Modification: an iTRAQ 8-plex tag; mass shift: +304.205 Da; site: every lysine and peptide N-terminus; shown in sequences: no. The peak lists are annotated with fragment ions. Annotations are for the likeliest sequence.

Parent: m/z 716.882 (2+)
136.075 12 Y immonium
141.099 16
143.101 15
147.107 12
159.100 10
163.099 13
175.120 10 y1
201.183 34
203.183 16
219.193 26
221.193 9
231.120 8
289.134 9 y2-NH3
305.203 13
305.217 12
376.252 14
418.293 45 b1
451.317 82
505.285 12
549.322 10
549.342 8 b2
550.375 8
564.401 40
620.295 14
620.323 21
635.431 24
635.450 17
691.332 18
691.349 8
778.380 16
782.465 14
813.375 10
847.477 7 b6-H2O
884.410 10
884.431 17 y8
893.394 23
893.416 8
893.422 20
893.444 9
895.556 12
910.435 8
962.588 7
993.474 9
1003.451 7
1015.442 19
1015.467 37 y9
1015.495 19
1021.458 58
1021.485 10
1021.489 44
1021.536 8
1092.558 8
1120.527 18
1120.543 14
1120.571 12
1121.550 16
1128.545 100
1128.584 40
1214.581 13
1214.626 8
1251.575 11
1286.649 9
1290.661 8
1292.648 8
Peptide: LMAGTSYVMR
Confidence: good
Modified residues: only the fixed ones
Molecular formula: C55[13C]7H105N16[15N]O17S2
Calculated monoisotopic mass: 1431.7521 Da
Matched intensity: 12%
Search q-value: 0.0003
Organism: Thermococcus eurythermalis
Order not shown by the fragments: A3-M9

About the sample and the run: The origin of the sample is Thermococcus eurythermalis. Experimental condition: strain: A501; material: cells; medium: Thermococcales rich medium; genome: CP008887-CP008888. Proteins were digested with trypsin. Instrument used: TripleTOF 5600.